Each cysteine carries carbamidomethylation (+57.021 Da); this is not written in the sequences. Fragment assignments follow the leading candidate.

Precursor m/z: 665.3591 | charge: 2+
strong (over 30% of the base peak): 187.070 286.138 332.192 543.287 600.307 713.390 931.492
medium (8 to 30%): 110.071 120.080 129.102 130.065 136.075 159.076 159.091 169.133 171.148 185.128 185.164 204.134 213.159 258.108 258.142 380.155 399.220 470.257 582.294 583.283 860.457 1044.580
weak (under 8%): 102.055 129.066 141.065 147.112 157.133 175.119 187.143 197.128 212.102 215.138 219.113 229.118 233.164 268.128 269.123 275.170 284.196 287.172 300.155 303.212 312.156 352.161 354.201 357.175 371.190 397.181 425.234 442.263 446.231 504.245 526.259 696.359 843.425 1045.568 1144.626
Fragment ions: 147.11 = y1; 204.13 = y2; 275.17 = y3; 332.19 = y4; 446.23 = y5; 543.29 = y6; 600.31 = y7; 713.39 = y8; 860.46 = y9; 931.49 = y10; 1044.58 = y11; 187.07 = b2; 286.14 = b3; 399.22 = b4; 470.26 = b5; 129.10 = y1-H2O; 526.26 = y6-NH3; 583.28 = y7-NH3; 696.36 = y8-NH3; 843.43 = y9-NH3; 268.13 = b3-H2O; 159.08 = a2; 258.14 = a3; 442.26 = a5; 129.07 = internal GA; 157.13 = internal LA-CO; 185.13 = internal LA; 185.16 = internal VL-CO; 212.10 = internal PN; 213.16 = internal VL; 219.11 = internal AF; 229.12 = internal EV; 269.12 = internal GPN; 284.20 = internal VLA; 397.18 = internal PNGAG; 102.06 = imm E; 120.08 = imm F
ID: GEVLAFLGPNGAGK
Probability correct: 99%
Calculated monoisotopic mass: 1328.7089 Da
Mass error: -3.9 ppm
Cleavages seen: 12 of 13
Protein match: ABC-type transport system, ATPase component (NITMOv2_1175, A0A0K2G9F7)

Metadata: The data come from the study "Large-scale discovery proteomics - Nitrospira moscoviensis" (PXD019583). The sample under study is from Nitrospira moscoviensis. The sample: run type: fraction series; strain: M-1; genome: NZ_CP011801.1; material: cells; medium: NOB mineral salts medium with nitrite; setting: membrane bioreactor, steady state; extract: soluble protein fraction, high pH reversed-phase fractionated; fraction: high pH fraction 8. The sample was digested using trypsin. Instrument of acquisition: Q Exactive.